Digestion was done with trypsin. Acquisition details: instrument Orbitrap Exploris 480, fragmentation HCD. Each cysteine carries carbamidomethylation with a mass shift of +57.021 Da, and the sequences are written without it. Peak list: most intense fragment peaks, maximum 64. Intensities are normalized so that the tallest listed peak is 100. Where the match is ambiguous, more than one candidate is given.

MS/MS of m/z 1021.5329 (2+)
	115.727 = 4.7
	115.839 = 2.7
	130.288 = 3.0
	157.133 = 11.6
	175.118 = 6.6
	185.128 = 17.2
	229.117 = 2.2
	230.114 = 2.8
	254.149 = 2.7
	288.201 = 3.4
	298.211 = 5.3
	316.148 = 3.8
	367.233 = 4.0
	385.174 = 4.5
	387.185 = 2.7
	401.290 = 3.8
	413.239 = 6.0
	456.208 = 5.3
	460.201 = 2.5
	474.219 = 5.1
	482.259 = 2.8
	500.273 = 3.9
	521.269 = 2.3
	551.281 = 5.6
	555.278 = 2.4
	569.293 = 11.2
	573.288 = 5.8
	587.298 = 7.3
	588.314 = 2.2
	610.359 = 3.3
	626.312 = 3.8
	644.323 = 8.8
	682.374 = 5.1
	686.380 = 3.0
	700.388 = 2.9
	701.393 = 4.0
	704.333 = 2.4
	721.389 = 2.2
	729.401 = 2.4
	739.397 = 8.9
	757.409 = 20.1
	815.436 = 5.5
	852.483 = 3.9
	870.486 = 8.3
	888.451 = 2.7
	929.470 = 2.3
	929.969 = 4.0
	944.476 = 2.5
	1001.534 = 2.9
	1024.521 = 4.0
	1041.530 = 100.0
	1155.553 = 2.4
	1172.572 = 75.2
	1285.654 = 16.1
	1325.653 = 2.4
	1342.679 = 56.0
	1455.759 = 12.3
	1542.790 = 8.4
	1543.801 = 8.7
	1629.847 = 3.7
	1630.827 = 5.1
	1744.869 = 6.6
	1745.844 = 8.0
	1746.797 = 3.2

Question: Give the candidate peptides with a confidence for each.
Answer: AIIDSSLGIMPENNGEIIR
Estimated probability: 0.99

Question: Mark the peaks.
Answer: 157.13 -> a2 | 175.12 -> y1 | 185.13 -> b2 | 229.12 -> ID internal | 288.20 -> y2 | 298.21 -> b3 | 316.15 -> IDS internal | 401.29 -> y3 | 413.24 -> b4 | 482.26 -> b5-H2O | 500.27 -> b5 | 521.27 -> y9²⁺ | 569.29 -> b6-H2O | 587.30 -> b6 | 682.37 -> b7-H2O | 700.39 -> b7 | 701.39 -> y6 | 739.40 -> b8-H2O | 757.41 -> b8 | 815.44 -> y7 | 852.48 -> b9-H2O | 870.49 -> b9 | 929.47 -> y17²⁺ | 929.97 -> y17²⁺ M+1 | 944.48 -> y8 | 1001.53 -> b10 | 1041.53 -> y9 | 1155.55 -> y10-NH3 | 1172.57 -> y10 | 1285.65 -> y11 | 1325.65 -> y12-NH3 | 1342.68 -> y12 | 1455.76 -> y13 | 1542.79 -> y14 | 1543.80 -> y14 M+1

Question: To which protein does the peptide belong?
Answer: Ribosome-recycling factor (frr, A0A6N2VAX6, Bacteroides intestinalis), residues 83 to 101.

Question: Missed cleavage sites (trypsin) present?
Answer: It has none.

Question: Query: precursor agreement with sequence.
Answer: The deviation from the calculated m/z of 1021.5330 is -0.1 ppm.

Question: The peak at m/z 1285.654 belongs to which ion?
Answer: The annotation at m/z 1285.654 is y11, which stands for the last 11 residues (IMPENNGEIIR), charge 1+.